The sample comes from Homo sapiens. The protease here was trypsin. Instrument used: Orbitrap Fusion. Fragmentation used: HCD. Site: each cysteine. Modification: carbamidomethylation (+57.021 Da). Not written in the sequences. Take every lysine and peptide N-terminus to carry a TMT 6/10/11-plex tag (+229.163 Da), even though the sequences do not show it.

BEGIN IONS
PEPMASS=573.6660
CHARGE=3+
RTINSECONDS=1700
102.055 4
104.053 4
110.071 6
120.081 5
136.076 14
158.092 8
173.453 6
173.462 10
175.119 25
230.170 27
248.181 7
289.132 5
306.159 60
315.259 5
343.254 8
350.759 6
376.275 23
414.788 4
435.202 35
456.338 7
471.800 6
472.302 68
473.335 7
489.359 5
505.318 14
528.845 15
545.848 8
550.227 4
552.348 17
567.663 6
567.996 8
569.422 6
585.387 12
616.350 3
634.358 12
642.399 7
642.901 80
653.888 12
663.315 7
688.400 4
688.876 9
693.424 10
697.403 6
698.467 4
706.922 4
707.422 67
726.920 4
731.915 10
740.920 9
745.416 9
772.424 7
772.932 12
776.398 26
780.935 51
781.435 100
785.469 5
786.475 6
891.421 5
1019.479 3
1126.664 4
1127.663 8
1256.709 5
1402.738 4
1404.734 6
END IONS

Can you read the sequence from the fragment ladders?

The uncharged mass of the precursor at m/z 573.6660 (3+) is 1717.976 Da.

Beginning at water plus a proton (19.018), read the y ions from the C-terminus:
y1 175.119: +156.101 = R
y2 306.159: +131.040 = M
y3 435.202: +129.043 = E
y4 550.227: +115.025 = D
y5 663.315: +113.088 = L/I
y6 776.398: +113.083 = L/I
y7 891.421: +115.023 = D
y8 1019.479: +128.058 = Q
What is left from the last y ion to MH+: 699.50 = a gap that may be K(+229.16) + L/I, after taking off the terminal +229.16 (this step gives no order)

Sequence with mass gaps: <gap 699.50>QDLLDEMR. Mass does not tell L from I, so L stands for either.

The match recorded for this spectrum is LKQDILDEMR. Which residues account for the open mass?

The gap of 699.50 is [TMT6plex]-LK[TMT6plex], calculated 699.505.
Calculated mass 1717.980 Da; observed 1717.976 Da.

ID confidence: high, 99%
Matched peaks:
m/z 642.90: b7 2+
m/z 472.30: b4 2+
m/z 707.42: b8 2+
m/z 306.16: y2
m/z 435.20: y3
m/z 230.17: cleaved tag
m/z 776.40: y6
m/z 175.12: y1
m/z 528.85: b5 2+
m/z 585.39: b6 2+
m/z 688.88: y9 2+
m/z 343.25: b1
m/z 158.09: y1-NH3
m/z 568.00: precursor-NH3 3+
m/z 663.32: y5
m/z 350.76: b2 2+
m/z 567.66: precursor-H2O 3+
m/z 891.42: y7
m/z 289.13: y2-NH3
m/z 315.26: a1
m/z 414.79: b3 2+
m/z 550.23: y4
m/z 104.05: imm M
m/z 102.06: imm E
m/z 1019.48: y8